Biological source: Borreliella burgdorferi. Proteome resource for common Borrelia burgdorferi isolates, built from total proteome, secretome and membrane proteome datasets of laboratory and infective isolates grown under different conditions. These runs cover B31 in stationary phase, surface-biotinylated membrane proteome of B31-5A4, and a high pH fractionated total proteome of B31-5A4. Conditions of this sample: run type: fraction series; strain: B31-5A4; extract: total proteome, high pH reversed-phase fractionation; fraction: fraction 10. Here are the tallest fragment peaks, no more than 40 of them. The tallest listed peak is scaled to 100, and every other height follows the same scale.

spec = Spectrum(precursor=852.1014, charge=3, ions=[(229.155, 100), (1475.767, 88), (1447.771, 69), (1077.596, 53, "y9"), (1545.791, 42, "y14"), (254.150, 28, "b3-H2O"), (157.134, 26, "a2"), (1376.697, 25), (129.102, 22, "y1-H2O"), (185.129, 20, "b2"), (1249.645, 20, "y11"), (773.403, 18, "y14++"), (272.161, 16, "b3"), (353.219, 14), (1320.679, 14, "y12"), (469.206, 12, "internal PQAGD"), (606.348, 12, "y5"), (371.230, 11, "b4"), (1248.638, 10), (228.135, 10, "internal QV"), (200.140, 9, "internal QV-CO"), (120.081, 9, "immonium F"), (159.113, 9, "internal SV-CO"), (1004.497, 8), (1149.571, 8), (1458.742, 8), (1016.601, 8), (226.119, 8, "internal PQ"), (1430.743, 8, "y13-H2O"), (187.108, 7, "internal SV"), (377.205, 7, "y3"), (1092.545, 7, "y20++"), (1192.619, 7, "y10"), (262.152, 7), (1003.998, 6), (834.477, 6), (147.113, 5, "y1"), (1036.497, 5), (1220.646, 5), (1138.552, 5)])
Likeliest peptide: AISVLGFSSM[Oxidation]PQAGDPFQVTKTEK (almost certain, 99%)
Mods: oxidation on M10
Precursor error: +1.5 ppm
Backbone bonds with an ion: 11 of 23
Neutral mass: 2553.282 Da